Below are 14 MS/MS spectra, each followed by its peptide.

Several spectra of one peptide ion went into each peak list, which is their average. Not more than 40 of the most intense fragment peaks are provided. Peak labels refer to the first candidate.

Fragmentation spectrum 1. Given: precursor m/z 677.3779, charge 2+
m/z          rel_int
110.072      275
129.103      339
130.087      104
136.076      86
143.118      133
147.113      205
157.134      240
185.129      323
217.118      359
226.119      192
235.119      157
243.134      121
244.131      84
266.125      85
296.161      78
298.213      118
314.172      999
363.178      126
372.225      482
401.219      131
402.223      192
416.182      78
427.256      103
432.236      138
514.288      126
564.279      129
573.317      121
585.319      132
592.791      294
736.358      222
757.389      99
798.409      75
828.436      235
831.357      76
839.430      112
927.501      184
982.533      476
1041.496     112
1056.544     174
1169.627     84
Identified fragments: y1-H2O+ at 129.103, y1-NH3+ at 130.087, y1+ at 147.113, a2+ at 157.134, b2+ at 185.129, b3+ at 298.213, y3+ at 372.225, b4+ at 427.256, y10++ at 585.319, y7+ at 828.436, y8+ at 927.501, b9+ at 982.533, y9+ at 1056.544, y10+ at 1169.627
What it could be:
1. ALLEVANRDPQK: 0.99

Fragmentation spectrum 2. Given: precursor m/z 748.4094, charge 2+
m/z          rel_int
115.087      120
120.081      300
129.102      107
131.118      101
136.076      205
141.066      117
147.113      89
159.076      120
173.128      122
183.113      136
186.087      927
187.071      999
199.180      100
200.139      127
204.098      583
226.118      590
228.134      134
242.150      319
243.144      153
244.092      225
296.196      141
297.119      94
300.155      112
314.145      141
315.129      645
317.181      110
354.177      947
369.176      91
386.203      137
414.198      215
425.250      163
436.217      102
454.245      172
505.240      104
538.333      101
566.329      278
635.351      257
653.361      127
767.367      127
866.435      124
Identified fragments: a2+ at 159.076, y2-H2O+ at 186.087, b2+ at 187.071, y2+ at 204.098, b3-H2O+ at 297.119, y3-NH3+ at 300.155, b3+ at 315.129, y3+ at 317.181, internal PQQ at 354.177, a4+ at 386.203, b4+ at 414.198, internal PQQVL at 566.329, internal PQQVLS at 653.361, b7+ at 767.367, b8+ at 866.435
What it could be:
1. AN[+0.9840]QVPQQVLSLLQG: 0.98

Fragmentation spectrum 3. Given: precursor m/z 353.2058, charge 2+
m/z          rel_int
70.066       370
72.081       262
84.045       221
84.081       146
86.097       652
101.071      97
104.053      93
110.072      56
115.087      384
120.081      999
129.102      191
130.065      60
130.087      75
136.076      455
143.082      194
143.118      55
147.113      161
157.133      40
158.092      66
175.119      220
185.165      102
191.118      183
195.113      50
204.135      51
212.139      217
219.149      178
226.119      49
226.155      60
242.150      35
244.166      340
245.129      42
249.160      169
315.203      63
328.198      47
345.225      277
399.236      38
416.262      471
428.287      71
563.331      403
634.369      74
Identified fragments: imm. L/I at 86.097, a2+ at 115.087, imm. F at 120.081, b2+ at 143.082, y1-NH3+ at 158.092, y1+ at 175.119, internal AGL at 242.150, y3-NH3+ at 328.198, y3+ at 345.225, y4-NH3+ at 399.236, y4+ at 416.262, y5+ at 563.331, y6+ at 634.369
What it could be:
1. AAFAGLR: 0.99

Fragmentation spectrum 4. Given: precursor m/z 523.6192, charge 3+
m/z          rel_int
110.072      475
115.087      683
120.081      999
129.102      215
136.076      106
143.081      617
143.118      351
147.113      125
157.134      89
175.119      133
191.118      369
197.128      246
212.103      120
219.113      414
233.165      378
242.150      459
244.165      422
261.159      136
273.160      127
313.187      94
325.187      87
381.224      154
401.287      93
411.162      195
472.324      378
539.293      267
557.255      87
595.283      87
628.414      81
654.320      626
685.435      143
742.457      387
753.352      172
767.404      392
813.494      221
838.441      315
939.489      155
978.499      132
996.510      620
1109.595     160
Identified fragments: imm. H at 110.072, a2+ at 115.087, imm. F at 120.081, y1-H2O+ at 129.102, b2+ at 143.081, y1+ at 147.113, y3++ at 191.118, internal AF at 219.113, internal FL-CO at 233.165, b3+ at 242.150, y2+ at 244.165, internal FL at 261.159, b4+ at 313.187, y3+ at 381.224, internal DSAH at 411.162, y5+ at 539.293, y6+ at 654.320, y7+ at 767.404, y8+ at 838.441, y9+ at 939.489, y10-H2O+ at 978.499, y10+ at 996.510, y11+ at 1109.595
What it could be:
1. AAVAFLGTAIDSAHPK: 0.99

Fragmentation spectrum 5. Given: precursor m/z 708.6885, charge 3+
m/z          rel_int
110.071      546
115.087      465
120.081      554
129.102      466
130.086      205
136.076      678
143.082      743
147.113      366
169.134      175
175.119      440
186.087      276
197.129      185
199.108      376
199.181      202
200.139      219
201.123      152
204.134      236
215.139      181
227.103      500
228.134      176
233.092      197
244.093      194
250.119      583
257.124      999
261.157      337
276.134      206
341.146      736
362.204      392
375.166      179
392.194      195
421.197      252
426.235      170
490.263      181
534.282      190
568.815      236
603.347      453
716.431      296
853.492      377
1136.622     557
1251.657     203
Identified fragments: imm. H at 110.071, a2+ at 115.087, y1-H2O+ at 129.102, y1-NH3+ at 130.086, imm. Y at 136.076, b2+ at 143.082, y1+ at 147.113, internal AN at 186.087, internal PE-CO at 199.108, internal NI-CO at 200.139, y2+ at 204.134, internal PE at 227.103, internal NI at 228.134, internal EN at 244.093, b3+ at 257.124, y3+ at 261.157, internal PEN at 341.146, y4+ at 362.204, internal NYP at 375.166, internal PWH at 421.197, y5+ at 490.263, internal PWHI at 534.282, y10++ at 568.815, y6+ at 603.347, y7+ at 716.431, y8+ at 853.492, y10+ at 1136.622, y11+ at 1251.657
What it could be:
1. AANYPENIDPWHILQTGGK: 0.99

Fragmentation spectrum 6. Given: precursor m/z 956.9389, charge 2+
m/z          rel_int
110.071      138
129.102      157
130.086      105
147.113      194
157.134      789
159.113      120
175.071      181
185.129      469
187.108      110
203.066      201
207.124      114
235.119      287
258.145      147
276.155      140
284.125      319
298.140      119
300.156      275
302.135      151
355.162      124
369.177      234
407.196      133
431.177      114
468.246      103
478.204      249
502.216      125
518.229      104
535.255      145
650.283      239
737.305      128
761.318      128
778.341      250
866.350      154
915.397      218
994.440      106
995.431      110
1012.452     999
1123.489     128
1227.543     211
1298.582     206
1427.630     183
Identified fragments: imm. H at 110.071, y1-H2O+ at 129.102, y1-NH3+ at 130.086, y1+ at 147.113, a2+ at 157.134, internal SV-CO at 159.113, internal N[+0.9840]S-CO at 175.071, b2+ at 185.129, internal SV at 187.108, internal N[+0.9840]S at 203.066, internal PH-CO at 207.124, internal PH at 235.119, y2-H2O+ at 258.145, y2+ at 276.155, internal N[+0.9840]SV-H2O at 284.125, b3+ at 300.156, internal N[+0.9840]SV at 302.135, b4-H2O+ at 369.177, y3+ at 407.196, internal N[+0.9840]SVE at 431.177, b5-H2O+ at 468.246, internal PHQD at 478.204, y4-NH3+ at 518.229, y4+ at 535.255, y5+ at 650.283, internal PHQDQM at 737.305, y6-NH3+ at 761.318, y6+ at 778.341, y7+ at 915.397, y8-H2O+ at 994.440, y8-NH3+ at 995.431, y8+ at 1012.452, y9-NH3+ at 1123.489, y10+ at 1227.543, y11+ at 1298.582, y12+ at 1427.630
What it could be:
1. ALN[+0.9840]SVEASQPHQDQMEK: 0.99

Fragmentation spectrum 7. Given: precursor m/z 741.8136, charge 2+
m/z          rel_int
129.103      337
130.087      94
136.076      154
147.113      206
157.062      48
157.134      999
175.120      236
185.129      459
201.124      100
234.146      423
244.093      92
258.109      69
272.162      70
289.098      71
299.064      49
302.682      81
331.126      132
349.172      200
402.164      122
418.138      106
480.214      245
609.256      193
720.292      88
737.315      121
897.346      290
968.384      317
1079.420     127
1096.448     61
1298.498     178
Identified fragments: y1-H2O+ at 129.103, y1-NH3+ at 130.087, y1+ at 147.113, a2+ at 157.134, b2+ at 185.129, internal LS at 201.124, y2+ at 234.146, internal DQ at 244.093, internal QE at 258.109, b3+ at 272.162, internal C[+57.0215]Q at 289.098, internal SDQ at 331.126, y3+ at 349.172, internal SDQA at 402.164, internal C[+57.0215]QE at 418.138, y4+ at 480.214, y5+ at 609.256, y6-NH3+ at 720.292, y6+ at 737.315, y7+ at 897.346, y8+ at 968.384, y9-NH3+ at 1079.420, y9+ at 1096.448, y11+ at 1298.498
What it could be:
1. ALSDQAC[+57.0215]QEMDSK: 0.99

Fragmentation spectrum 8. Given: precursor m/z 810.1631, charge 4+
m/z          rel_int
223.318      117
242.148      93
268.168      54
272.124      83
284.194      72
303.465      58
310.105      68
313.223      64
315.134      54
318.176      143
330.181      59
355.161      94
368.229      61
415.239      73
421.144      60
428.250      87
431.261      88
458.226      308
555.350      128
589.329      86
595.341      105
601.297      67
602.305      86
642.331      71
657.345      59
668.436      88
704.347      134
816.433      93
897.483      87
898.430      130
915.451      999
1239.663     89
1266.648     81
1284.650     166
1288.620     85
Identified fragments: internal AIV at 284.194, b3+ at 313.223, y3+ at 318.176, internal MAIV at 415.239, y4+ at 431.261, y9++ at 458.226, b5+ at 555.350, y6+ at 589.329, b6+ at 668.436, y7+ at 704.347, y9-NH3+ at 898.430, y9+ at 915.451
What it could be:
1. AKLEIIDNPNDAEMAIVLGDSIPNDSALNGK: 0.90

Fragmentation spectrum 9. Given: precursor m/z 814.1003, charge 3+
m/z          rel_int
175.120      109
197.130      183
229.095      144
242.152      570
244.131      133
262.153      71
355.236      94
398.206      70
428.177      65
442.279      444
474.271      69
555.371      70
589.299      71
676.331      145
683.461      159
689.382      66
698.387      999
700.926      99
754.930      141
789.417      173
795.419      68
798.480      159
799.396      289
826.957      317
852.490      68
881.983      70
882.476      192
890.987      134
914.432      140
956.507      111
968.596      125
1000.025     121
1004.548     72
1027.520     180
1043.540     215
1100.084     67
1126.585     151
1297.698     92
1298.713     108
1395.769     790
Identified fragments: y1+ at 175.120, internal PV at 197.130, b3+ at 242.152, internal DK at 244.131, b4+ at 355.236, internal PGGTD at 428.177, y6+ at 683.461, y14-H2O++ at 689.382, y14++ at 698.387, y15++ at 754.930, y17++ at 826.957, y18-H2O++ at 881.983, y18-NH3++ at 882.476, y18++ at 890.987, y19++ at 956.507, y9+ at 968.596, b21++ at 1000.025, y21++ at 1043.540, y22++ at 1100.084, y13+ at 1298.713, y14+ at 1395.769
What it could be:
1. AAVLSSMQGSLPGGTDAVDKIPVAR: 0.99

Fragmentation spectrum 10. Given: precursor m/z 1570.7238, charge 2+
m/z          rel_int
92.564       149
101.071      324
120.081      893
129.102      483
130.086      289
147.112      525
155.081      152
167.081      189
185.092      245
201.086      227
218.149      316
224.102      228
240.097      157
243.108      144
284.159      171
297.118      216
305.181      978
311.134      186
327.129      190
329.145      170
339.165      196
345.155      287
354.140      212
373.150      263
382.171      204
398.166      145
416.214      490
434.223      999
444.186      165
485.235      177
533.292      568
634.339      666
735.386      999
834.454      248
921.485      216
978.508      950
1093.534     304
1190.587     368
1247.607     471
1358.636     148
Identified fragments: imm. Q at 101.071, imm. F at 120.081, y1-H2O+ at 129.102, y1-NH3+ at 130.086, y1+ at 147.112, internal GP at 155.081, internal PS-H2O at 167.081, internal PS at 185.092, b2+ at 201.086, y2+ at 218.149, internal QGG at 243.108, y3+ at 305.181, b3-H2O+ at 311.134, internal GPN[+0.9840]G at 327.129, b3+ at 329.145, internal QGPN[+0.9840] at 398.166, y4-H2O+ at 416.214, y4+ at 434.223, internal PSATQ at 485.235, y5+ at 533.292, y6+ at 634.339, y7+ at 735.386, y8+ at 834.454, y9+ at 921.485, y10+ at 978.508, y11+ at 1093.534, y12+ at 1190.587, y13+ at 1247.607, y14-NH3+ at 1358.636
What it could be:
1. AEQGGFSGPSATQSQAGGFQGPN[+0.9840]GSVTTVESAK: 0.90

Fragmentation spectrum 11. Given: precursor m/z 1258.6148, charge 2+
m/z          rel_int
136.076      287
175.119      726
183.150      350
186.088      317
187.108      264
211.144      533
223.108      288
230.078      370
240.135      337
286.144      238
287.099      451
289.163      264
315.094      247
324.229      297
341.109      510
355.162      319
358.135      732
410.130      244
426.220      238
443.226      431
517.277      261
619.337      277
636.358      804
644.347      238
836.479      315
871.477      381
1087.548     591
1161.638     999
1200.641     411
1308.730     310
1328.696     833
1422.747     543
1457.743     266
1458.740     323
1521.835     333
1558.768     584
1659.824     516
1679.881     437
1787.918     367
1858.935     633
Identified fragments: y1+ at 175.119, internal DGI at 286.144, b4-H2O+ at 341.109, y5+ at 644.347, y7+ at 871.477, y9+ at 1087.548, y10+ at 1200.641, y12+ at 1328.696, y13+ at 1457.743, y13+ isotope at 1458.740, y14+ at 1558.768, y15+ at 1659.824, y16+ at 1787.918, y17+ at 1858.935
What it could be:
1. AN[+0.9840]DGISVAQTTEGALSEINNNLQR: 0.90

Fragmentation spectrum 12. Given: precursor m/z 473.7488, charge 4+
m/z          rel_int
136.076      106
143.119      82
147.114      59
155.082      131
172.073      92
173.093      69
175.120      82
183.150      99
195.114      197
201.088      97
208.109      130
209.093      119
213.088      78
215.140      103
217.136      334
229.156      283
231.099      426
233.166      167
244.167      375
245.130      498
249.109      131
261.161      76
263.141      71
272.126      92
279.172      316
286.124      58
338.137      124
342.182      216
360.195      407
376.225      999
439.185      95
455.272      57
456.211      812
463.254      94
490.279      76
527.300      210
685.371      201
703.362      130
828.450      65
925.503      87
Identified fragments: y1+ at 147.114, a2+ at 173.093, b2+ at 201.088, y2+ at 244.167, b3+ at 272.126, y8++ at 463.254, y4+ at 527.300, y7+ at 828.450, y8+ at 925.503
What it could be:
1. AEAAPAATGGGIPGMLPWPK: 0.90

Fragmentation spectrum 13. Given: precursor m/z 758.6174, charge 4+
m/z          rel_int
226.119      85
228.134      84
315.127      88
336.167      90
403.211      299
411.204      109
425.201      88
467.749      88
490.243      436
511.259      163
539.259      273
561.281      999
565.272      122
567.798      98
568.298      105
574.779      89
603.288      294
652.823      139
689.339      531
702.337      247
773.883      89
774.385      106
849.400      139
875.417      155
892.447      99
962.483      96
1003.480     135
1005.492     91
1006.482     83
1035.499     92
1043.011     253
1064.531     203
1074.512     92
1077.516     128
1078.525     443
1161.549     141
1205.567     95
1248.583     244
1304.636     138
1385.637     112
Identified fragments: internal NL at 228.134, b3+ at 315.127, y3+ at 403.211, internal VHSS at 411.204, b7++ at 425.201, y4+ at 490.243, b9++ at 539.259, y5+ at 561.281, b5+ at 565.272, b10++ at 574.779, b11++ at 603.288, b12++ at 652.823, b6+ at 702.337, b14++ at 773.883, b14++ isotope at 774.385, b7+ at 849.400, b8+ at 962.483, b19-H2O++ at 1005.492, b20++ at 1043.011, b9+ at 1077.516, b21++ at 1078.525, b11+ at 1205.567, b12+ at 1304.636
What it could be:
1. AENLHHFLDAGVLEVHSSAGAWQ[+0.9840]ASPMR: 0.90
2. AEN[+0.9840]LHHFLDAGVLEVHSSAGAWQASPMR: 0.10
The fragments leave the site open.

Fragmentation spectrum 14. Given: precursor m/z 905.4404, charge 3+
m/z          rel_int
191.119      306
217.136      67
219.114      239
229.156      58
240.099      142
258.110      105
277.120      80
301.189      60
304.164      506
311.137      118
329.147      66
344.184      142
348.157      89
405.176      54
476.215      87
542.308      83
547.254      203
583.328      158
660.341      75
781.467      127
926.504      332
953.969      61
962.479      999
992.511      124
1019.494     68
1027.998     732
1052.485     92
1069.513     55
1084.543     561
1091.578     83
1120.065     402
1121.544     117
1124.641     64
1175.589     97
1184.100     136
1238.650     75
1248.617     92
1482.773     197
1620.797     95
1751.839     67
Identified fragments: a2+ at 191.119, b2+ at 219.114, internal EQ-H2O at 240.099, internal EQ at 258.110, internal FE at 277.120, y2+ at 304.164, internal YF at 311.137, internal EQA at 329.147, b3+ at 348.157, internal FEQ at 405.176, b4+ at 476.215, b5+ at 547.254, b6+ at 660.341, y16-NH3++ at 953.969, y16++ at 962.479, y17-NH3++ at 1019.494, y17++ at 1027.998, y8-NH3+ at 1052.485, y8+ at 1069.513, y18++ at 1084.543, y19++ at 1120.065, y20++ at 1184.100, y21++ at 1248.617
What it could be:
1. AFEQAIMPAQMLSQVPYFSRDER: 0.90

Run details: In terms of species, the sample is from Escherichia coli. The method of fragmentation was HCD.